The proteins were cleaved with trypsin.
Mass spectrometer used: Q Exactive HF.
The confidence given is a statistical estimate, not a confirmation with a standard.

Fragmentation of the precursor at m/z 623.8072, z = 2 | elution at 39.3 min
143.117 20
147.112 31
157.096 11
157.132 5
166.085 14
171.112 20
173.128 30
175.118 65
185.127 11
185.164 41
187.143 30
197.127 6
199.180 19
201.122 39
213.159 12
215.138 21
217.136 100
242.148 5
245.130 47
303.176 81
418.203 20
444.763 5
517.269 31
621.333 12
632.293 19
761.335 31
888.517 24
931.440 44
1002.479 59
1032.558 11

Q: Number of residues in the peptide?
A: The peptide is 12 residues long.

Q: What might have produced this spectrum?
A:
  MLAGLEDVN(deam)AGR, firm

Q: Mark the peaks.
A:
| m/z | ion |
|---|---|
| 217.136 | a2 |
| 303.176 | y3 |
| 175.118 | y1 |
| 1002.479 | y10 |
| 245.130 | b2 |
| 931.440 | y9 |
| 761.335 | y7 |
| 517.269 | y5 |
| 171.112 | int. GL |
| 143.117 | int. GL-CO |
| 418.203 | y4 |
| 632.293 | y6 |
| 185.127 | int. LA |
| 242.148 | int. LAG |
| 157.132 | int. LA-CO |

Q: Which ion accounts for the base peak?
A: At m/z 217.136: a2, corresponding to the first 2 residues (ML), charge 1+, minus CO.

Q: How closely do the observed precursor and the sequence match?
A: Error in ppm: -2.0 (calculated m/z 623.8084).